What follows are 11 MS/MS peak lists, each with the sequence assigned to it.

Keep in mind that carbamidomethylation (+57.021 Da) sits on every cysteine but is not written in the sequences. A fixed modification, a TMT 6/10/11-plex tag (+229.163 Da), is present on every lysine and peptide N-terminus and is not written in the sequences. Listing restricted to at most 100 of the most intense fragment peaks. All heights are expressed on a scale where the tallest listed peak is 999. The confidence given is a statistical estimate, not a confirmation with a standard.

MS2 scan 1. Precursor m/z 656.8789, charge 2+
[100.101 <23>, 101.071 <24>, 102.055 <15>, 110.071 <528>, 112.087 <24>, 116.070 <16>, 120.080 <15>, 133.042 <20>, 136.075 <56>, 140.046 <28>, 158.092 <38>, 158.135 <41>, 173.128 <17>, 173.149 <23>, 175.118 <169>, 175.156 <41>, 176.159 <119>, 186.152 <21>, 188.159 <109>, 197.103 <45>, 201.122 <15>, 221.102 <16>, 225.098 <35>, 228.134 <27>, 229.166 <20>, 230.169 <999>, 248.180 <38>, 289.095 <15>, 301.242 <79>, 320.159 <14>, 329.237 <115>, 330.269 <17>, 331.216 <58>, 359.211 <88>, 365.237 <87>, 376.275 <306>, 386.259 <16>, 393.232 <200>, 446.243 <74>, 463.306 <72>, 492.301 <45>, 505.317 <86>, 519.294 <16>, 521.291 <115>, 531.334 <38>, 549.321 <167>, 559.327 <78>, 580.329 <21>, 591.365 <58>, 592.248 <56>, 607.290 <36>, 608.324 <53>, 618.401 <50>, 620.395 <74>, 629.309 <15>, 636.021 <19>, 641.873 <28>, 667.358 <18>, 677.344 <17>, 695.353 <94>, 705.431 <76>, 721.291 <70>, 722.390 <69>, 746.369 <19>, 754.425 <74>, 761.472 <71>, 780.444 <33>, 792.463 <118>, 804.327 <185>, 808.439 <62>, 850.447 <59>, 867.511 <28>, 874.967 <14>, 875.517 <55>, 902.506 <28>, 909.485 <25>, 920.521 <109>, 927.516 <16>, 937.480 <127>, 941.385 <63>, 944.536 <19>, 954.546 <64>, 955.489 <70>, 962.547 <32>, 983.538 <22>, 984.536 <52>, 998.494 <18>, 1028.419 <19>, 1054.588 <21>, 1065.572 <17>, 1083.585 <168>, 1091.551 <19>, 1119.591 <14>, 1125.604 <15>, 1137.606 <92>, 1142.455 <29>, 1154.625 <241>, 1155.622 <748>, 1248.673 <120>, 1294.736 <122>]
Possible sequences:
- YQSSLEK (99%)
Fragment assignments:
y1 376.28
y2 505.32
y3 618.40
y4 705.43
y5 792.46
y6 920.52
b1 393.23
b2 521.29
b3 608.32
b4 695.35
b5 808.44
b6 937.48
y6-H2O 902.51
b4-H2O 677.34
a1 365.24
a3 580.33
a4 667.36
a5 780.44
a6 909.49
imm(Q) 101.07
imm(E) 102.06
imm(Y) 136.08
whole tag 230.17

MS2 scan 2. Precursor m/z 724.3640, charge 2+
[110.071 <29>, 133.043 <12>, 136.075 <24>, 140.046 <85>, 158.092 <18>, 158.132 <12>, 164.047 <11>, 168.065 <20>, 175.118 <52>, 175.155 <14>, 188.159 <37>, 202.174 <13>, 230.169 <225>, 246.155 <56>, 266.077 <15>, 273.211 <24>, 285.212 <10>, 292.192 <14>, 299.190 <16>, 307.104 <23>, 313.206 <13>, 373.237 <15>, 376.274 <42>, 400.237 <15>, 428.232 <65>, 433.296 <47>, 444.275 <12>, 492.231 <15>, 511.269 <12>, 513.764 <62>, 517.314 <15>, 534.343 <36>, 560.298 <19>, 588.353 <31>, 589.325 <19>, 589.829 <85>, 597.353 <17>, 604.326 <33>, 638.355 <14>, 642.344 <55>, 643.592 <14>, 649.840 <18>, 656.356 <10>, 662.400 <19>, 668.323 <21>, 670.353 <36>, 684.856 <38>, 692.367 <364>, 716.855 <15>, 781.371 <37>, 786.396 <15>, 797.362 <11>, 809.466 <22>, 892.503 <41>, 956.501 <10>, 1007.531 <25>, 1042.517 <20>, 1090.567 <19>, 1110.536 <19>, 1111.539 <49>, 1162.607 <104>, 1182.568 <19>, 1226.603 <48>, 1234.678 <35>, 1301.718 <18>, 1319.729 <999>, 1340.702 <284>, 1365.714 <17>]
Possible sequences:
- M[Oxidation]DM[Oxidation]FQTGK (90%)
Fragment assignments:
y1 376.27
y2 433.30
y3 534.34
y4 662.40
y5 809.47
y6 956.50
b2 492.23
y3-NH3 517.31
y6-CH4SO 892.50
y7-CH4SO 1007.53
b2-CH4SO 428.23
precursor-CH4SO++ 692.37
whole tag 230.17

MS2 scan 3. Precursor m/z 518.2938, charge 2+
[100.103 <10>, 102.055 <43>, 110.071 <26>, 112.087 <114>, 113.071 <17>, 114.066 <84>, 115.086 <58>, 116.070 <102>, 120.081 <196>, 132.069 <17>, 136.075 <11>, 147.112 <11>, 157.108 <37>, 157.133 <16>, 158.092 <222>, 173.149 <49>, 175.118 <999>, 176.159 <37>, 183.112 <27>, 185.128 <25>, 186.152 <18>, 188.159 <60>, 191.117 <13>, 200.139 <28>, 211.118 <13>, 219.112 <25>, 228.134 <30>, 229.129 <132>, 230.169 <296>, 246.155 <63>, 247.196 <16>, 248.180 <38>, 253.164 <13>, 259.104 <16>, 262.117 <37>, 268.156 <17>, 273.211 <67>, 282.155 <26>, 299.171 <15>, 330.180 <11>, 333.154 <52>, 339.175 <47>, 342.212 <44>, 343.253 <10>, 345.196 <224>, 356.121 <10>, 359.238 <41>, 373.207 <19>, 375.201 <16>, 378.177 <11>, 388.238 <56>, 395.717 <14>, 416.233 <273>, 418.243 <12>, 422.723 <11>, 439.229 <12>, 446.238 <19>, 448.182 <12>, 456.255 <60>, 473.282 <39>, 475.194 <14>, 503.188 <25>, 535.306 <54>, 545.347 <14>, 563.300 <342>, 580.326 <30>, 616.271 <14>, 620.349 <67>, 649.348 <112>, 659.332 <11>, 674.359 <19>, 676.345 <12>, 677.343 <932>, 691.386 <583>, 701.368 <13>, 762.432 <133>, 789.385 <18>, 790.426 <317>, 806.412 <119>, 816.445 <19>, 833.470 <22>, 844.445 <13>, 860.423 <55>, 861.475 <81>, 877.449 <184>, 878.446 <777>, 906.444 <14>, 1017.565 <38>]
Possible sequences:
- DAFNLAR (99%)
Fragment assignments:
y1 175.12
y2 246.16
y3 359.24
y4 473.28
y5 620.35
y6 691.39
b1 345.20
b2 416.23
b3 563.30
b4 677.34
b5 790.43
y1-H2O 157.11
y1-NH3 158.09
y2-NH3 229.13
y3-NH3 342.21
y4-NH3 456.26
y6-NH3 674.36
b4-H2O 659.33
a2 388.24
a3 535.31
a4 649.35
a5 762.43
LA-CO internal 157.13
LA internal 185.13
AF-CO internal 191.12
NL-CO internal 200.14
AF internal 219.11
NL internal 228.13
FN internal 262.12
NLA internal 299.17
AFN internal 333.15
FNL internal 375.20
AFNL internal 446.24
imm(R-NH3) 112.09
imm(F) 120.08
whole tag 230.17

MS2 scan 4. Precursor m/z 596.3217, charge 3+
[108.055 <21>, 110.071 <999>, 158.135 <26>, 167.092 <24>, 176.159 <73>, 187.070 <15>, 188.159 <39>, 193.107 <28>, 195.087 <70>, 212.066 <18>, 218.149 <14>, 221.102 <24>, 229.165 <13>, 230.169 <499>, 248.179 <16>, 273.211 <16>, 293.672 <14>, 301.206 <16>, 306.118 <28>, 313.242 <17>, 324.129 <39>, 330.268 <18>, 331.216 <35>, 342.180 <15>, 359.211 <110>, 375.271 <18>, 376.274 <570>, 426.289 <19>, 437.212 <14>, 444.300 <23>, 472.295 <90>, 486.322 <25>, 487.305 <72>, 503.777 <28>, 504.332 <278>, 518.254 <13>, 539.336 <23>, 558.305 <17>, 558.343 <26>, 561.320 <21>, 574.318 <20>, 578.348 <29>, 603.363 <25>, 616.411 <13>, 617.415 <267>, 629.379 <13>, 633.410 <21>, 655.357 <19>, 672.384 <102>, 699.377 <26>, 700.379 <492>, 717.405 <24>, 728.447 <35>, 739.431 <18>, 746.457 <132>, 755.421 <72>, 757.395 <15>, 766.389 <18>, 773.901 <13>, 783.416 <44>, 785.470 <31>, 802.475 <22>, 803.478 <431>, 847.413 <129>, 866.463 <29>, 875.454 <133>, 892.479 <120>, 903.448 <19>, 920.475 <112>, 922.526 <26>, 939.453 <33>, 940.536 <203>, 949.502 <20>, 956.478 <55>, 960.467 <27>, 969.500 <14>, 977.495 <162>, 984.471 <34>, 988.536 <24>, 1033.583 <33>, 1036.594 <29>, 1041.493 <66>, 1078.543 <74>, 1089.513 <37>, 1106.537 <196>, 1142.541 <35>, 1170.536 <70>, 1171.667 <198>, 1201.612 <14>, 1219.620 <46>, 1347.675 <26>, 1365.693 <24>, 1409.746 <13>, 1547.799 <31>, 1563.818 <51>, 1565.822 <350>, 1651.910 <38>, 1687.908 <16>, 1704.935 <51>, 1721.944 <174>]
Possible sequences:
- EINNM[Oxidation]HGELQK (99%)
Fragment assignments:
y1 376.27
y2 504.33
y3 617.42
y4 746.46
y5 803.48
y6 940.54
y8 1201.61
b1 359.21
b2 472.30
b4 700.38
b5 847.41
b6 984.47
b7 1041.49
b8 1170.54
y2-H2O 486.32
y2-NH3 487.31
y4-H2O 728.45
y5-H2O 785.47
y6-H2O 922.53
b5-CH4SO 783.42
b6-CH4SO 920.48
b7-CH4SO 977.50
b8-CH4SO 1106.54
b9-CH4SO 1219.62
b10-CH4SO 1347.68
a1 331.22
a2 444.30
a3 558.34
a4 672.38
a6 956.48
a8 1142.54
HG-CO internal 167.09
GE internal 187.07
HG internal 195.09
HGE-H2O internal 306.12
HGE internal 324.13
HGEL internal 437.21
imm(H) 110.07
whole tag 230.17

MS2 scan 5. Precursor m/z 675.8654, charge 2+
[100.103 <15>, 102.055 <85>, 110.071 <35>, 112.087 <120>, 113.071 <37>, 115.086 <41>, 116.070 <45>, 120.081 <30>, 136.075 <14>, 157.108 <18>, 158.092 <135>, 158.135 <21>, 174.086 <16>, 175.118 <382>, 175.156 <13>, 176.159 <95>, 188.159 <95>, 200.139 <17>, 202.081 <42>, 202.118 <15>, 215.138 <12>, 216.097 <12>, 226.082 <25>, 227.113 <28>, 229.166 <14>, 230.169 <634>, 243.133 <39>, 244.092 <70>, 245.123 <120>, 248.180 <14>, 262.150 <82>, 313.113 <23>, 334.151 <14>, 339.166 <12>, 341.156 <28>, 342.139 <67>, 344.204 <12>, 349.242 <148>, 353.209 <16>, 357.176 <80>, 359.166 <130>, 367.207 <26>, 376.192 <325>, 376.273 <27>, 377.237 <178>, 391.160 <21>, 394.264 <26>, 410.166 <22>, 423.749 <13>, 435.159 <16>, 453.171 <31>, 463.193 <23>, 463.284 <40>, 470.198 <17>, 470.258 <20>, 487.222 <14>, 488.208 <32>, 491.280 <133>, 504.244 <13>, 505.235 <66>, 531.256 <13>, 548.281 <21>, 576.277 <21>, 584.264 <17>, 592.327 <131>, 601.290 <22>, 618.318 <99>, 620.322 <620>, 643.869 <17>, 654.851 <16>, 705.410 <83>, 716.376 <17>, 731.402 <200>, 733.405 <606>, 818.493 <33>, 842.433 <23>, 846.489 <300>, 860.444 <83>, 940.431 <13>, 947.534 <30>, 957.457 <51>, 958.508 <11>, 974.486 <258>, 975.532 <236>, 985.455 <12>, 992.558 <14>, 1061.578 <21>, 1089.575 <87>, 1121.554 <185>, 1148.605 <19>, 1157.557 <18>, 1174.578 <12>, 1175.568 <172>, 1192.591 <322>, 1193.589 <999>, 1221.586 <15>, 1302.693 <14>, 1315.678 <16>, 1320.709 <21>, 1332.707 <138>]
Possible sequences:
- FNEIIENSR (99%)
Fragment assignments:
y1 175.12
y2 262.15
y3 376.19
y4 505.24
y5 618.32
y6 731.40
y7 860.44
y8 974.49
b1 377.24
b2 491.28
b3 620.32
b4 733.41
b5 846.49
b6 975.53
b7 1089.58
y1-H2O 157.11
y1-NH3 158.09
y2-NH3 245.12
y3-NH3 359.17
y4-H2O 487.22
y4-NH3 488.21
y5-NH3 601.29
y7-H2O 842.43
y8-NH3 957.46
b4-NH3 716.38
b6-NH3 958.51
a1 349.24
a2 463.28
a3 592.33
a4 705.41
a5 818.49
a6 947.53
a7 1061.58
NS-CO internal 174.09
NS internal 202.08
EI-CO internal 215.14
NE-CO internal 216.10
NE-H2O internal 226.08
EI internal 243.13
NE internal 244.09
NEI-H2O internal 339.17
NEI internal 357.18
NEII internal 470.26
imm(E) 102.06
imm(R-NH3) 112.09
imm(F) 120.08
whole tag 230.17

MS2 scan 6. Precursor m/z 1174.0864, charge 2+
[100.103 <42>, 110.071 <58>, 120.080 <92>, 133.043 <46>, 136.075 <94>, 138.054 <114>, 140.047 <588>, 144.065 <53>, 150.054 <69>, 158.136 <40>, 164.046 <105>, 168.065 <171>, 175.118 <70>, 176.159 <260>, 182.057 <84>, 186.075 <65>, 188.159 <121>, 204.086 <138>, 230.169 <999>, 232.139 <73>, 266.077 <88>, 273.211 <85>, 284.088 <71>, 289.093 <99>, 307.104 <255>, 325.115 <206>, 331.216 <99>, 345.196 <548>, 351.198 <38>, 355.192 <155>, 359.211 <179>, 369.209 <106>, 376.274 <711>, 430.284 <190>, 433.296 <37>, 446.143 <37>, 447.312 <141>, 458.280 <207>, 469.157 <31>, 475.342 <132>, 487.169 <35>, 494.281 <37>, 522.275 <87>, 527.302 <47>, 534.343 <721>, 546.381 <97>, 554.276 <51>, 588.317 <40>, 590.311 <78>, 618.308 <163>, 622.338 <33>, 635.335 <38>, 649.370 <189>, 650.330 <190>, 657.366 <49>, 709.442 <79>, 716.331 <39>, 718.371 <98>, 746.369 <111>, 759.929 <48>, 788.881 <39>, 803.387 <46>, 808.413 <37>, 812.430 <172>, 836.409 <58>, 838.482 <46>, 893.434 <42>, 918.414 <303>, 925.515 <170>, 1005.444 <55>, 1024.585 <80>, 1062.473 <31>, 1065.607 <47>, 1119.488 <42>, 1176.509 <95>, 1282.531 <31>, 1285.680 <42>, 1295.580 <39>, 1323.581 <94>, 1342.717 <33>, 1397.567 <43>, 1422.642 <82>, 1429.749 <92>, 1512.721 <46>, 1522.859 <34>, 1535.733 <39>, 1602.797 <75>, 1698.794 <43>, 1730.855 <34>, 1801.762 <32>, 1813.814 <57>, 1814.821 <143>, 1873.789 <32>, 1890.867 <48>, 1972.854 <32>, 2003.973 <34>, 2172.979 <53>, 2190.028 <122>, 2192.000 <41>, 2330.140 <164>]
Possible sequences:
- DICQGDSGGGFVLYDSAK (99%)
Fragment assignments:
y1 376.27
y2 447.31
y3 534.34
y4 649.37
y5 812.43
y6 925.52
y7 1024.59
y11 1342.72
y12 1429.75
b1 345.20
b2 458.28
b3 618.31
b4 746.37
b5 803.39
b6 918.41
b7 1005.44
b8 1062.47
b9 1119.49
b10 1176.51
b11 1323.58
b12 1422.64
b13 1535.73
b14 1698.79
b15 1813.81
a2 430.28
a3 590.31
a4 718.37
a11 1295.58
CQ internal 289.09
imm(F) 120.08
imm(C(cam)) 133.04
imm(Y) 136.08
whole tag 230.17

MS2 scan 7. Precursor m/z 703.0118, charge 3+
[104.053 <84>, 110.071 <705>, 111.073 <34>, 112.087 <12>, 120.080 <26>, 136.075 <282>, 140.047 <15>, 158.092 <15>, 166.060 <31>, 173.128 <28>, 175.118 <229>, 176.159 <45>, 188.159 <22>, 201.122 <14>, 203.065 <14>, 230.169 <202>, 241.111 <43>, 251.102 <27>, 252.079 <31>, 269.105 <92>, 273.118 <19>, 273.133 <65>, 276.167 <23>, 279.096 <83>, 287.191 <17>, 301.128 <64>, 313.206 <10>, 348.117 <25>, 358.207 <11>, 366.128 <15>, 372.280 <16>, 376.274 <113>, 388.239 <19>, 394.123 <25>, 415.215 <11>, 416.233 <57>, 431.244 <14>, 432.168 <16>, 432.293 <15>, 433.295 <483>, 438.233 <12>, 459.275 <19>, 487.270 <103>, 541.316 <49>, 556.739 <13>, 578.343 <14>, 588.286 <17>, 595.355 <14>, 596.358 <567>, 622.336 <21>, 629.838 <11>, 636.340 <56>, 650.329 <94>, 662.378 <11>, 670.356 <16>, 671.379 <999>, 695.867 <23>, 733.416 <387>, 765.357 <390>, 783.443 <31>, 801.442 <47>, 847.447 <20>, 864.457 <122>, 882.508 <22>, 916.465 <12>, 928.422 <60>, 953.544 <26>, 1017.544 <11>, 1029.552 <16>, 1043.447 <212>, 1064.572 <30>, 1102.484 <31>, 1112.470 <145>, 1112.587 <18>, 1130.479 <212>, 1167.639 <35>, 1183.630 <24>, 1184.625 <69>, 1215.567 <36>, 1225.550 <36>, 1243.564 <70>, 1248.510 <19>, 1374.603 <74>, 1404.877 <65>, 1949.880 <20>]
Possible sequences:
- GEAYDYDSIMHYGK (99%)
Fragment assignments:
y1 376.27
y2 433.30
y3 596.36
y4 733.42
y5 864.46
y7 1064.57
b1 287.19
b2 416.23
b3 487.27
b4 650.33
b5 765.36
b6 928.42
b7 1043.45
b8 1130.48
b9 1243.56
b10 1374.60
b8-H2O 1112.47
b9-H2O 1225.55
a2 388.24
a3 459.28
a4 622.34
a8 1102.48
a9 1215.57
SI-CO internal 173.13
SI internal 201.12
DS internal 203.07
MH-CO internal 241.11
YD-CO internal 251.10
MH internal 269.11
HY-CO internal 273.13
YD internal 279.10
HY internal 301.13
YDS-H2O internal 348.12
YDS internal 366.13
DYD internal 394.12
MHY internal 432.17
imm(M) 104.05
imm(H) 110.07
imm(Y) 136.08
whole tag 230.17
imm(H) 13C 111.07

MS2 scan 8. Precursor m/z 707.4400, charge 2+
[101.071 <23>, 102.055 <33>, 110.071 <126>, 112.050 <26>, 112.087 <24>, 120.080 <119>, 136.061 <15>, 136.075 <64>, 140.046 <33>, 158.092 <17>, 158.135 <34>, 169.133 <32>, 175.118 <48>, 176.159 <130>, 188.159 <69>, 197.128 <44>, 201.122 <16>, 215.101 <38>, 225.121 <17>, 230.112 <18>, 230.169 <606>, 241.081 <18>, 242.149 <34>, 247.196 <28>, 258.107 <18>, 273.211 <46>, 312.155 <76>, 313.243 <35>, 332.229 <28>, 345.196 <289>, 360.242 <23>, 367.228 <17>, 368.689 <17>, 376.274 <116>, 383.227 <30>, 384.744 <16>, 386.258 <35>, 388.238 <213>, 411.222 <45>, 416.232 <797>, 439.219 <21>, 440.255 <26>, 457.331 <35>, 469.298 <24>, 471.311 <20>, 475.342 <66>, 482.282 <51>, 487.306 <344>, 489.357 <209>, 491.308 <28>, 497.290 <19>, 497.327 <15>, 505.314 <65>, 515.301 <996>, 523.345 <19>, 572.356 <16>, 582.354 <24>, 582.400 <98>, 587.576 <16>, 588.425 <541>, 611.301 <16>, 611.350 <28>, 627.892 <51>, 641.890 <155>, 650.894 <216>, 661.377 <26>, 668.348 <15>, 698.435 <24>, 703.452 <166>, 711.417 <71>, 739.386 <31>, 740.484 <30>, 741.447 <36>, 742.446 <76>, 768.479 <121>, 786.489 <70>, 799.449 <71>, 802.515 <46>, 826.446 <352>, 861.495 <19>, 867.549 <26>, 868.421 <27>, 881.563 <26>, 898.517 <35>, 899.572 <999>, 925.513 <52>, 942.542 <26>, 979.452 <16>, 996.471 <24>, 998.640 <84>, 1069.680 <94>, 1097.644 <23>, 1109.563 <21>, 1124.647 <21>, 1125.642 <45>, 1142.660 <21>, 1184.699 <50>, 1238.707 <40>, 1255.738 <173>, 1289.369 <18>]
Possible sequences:
- DAVPVDVKI (99%)
Fragment assignments:
y2 489.36
y3 588.43
y4 703.45
y5 802.52
y6 899.57
y7 998.64
y8 1069.68
b1 345.20
b2 416.23
b3 515.30
b5 711.42
b6 826.45
b7 925.51
b8++ 641.89
y6-H2O 881.56
y7-NH3++ 491.31
b3-H2O 497.29
a2 388.24
a3 487.31
precursor-H2O++ 698.44
VP-CO internal 169.13
VP internal 197.13
VD internal 215.10
PVD internal 312.16
VPVD internal 411.22
VK internal 457.33
DVK internal 572.36
PVDVK internal 768.48
whole tag 230.17

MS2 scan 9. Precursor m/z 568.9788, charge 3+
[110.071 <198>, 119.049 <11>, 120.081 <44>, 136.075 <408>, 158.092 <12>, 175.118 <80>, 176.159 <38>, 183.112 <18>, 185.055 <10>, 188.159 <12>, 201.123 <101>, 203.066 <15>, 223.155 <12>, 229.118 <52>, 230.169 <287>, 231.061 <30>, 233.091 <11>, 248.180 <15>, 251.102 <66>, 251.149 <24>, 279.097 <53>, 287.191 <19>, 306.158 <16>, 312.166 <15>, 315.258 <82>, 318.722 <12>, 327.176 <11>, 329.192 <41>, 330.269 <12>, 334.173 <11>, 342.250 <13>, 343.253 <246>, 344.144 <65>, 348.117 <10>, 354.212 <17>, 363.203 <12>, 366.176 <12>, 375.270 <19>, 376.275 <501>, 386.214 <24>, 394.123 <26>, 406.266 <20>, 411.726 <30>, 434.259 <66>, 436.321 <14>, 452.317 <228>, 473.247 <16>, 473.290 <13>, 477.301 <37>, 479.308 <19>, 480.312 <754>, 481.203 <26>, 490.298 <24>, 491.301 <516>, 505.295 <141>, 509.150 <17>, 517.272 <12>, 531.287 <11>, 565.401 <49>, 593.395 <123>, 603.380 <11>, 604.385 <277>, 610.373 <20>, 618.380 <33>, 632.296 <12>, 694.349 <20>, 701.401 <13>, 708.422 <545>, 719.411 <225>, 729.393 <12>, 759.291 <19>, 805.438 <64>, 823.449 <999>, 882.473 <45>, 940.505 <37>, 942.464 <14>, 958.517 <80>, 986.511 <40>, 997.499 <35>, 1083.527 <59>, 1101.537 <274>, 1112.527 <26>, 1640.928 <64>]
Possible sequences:
- IHLDDYDLDK (99%)
Fragment assignments:
y1 376.28
y2 491.30
y3 604.39
y4 719.41
y5 882.47
y6 997.50
y7 1112.53
b1 343.25
b2 480.31
b3 593.40
b4 708.42
b5 823.45
b6 986.51
b7 1101.54
y2-H2O 473.29
y4-H2O 701.40
b5-H2O 805.44
b7-H2O 1083.53
a1 315.26
a2 452.32
a3 565.40
a6 958.52
LD-CO internal 201.12
DD-CO internal 203.07
HL-CO internal 223.16
LD internal 229.12
DD internal 231.06
DY-CO internal 251.10
HL internal 251.15
DY internal 279.10
LDD internal 344.14
HLD internal 366.18
DDY internal 394.12
HLDD internal 481.20
DDYD internal 509.15
imm(H) 110.07
imm(Y) 136.08
whole tag 230.17

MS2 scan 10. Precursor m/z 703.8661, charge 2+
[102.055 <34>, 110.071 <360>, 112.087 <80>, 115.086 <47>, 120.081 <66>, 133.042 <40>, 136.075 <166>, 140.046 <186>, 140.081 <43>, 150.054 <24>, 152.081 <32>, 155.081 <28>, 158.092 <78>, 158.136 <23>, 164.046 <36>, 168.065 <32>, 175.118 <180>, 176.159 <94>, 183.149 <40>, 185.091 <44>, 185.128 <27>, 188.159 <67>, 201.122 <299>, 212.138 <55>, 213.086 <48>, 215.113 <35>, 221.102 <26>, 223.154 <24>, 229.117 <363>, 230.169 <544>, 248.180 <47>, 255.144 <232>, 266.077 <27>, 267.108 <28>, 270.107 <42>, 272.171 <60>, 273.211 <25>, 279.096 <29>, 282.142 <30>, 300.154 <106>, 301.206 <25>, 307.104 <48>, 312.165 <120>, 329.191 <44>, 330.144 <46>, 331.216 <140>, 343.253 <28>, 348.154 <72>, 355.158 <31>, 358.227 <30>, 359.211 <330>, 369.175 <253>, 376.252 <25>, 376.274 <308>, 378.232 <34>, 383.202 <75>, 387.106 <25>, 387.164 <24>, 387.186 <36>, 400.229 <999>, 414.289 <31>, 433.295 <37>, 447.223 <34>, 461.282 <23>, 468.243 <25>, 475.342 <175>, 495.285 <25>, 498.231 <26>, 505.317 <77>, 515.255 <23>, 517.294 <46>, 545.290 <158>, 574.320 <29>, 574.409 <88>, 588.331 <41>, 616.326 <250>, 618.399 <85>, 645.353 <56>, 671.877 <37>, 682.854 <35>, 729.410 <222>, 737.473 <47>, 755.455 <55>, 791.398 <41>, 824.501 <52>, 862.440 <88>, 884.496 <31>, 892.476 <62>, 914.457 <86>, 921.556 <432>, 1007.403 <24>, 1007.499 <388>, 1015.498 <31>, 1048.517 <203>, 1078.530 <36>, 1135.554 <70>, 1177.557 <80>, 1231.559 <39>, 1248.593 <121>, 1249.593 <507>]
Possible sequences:
- EWALYDAGPR (99%)
Fragment assignments:
y1 175.12
y2 272.17
y3 329.19
y4 400.23
y5 515.26
y7 791.40
y8 862.44
y9 1048.52
b1 359.21
b2 545.29
b3 616.33
b4 729.41
b5 892.48
b6 1007.50
b7 1078.53
b8 1135.55
y1-NH3 158.09
y2-NH3 255.14
y3-NH3 312.17
y4-NH3 383.20
y5-NH3 498.23
a1 331.22
a2 517.29
a3 588.33
imm(E) 102.06
imm(R-NH3) 112.09
imm(Y) 136.08
whole tag 230.17

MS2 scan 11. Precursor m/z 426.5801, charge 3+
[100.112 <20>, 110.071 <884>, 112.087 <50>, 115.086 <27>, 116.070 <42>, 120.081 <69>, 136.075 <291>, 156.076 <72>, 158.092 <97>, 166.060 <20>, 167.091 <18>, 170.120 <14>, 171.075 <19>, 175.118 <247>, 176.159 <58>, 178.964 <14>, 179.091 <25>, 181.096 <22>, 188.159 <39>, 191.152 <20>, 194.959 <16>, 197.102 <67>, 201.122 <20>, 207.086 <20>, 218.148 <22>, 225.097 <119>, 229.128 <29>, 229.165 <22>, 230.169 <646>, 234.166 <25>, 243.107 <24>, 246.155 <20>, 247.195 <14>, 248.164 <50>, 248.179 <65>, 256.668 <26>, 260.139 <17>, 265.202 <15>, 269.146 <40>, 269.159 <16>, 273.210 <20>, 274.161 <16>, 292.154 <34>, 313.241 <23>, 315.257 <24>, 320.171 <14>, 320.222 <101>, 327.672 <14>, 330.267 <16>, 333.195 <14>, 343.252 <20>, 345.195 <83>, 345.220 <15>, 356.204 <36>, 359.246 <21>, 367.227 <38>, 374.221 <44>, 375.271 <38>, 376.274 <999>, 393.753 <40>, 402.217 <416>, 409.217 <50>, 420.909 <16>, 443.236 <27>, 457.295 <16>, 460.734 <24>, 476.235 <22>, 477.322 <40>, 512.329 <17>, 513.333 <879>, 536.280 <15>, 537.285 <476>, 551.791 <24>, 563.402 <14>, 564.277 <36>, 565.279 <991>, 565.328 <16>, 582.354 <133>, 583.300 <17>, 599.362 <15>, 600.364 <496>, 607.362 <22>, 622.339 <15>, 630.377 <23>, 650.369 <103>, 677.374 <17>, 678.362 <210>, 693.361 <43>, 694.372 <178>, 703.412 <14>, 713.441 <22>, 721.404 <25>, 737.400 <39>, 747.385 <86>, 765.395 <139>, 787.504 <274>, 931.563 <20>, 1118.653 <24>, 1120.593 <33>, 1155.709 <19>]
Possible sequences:
- DGYISHK (99%)
Fragment assignments:
y1 376.27
y2 513.33
y3 600.36
y4 713.44
b1 345.20
b2 402.22
b3 565.28
b4 678.36
b5 765.40
y1-NH3 359.25
y3-H2O 582.35
b5-H2O 747.39
a2 374.22
a3 537.29
a4 650.37
a5 737.40
SH-CO internal 197.10
IS internal 201.12
SH-H2O internal 207.09
SH internal 225.10
imm(H) 110.07
imm(Y) 136.08
whole tag 230.17

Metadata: Sample source (organism): Nematostella vectensis. Proteins were digested with trypsin. The mass spectrometer was Q Exactive.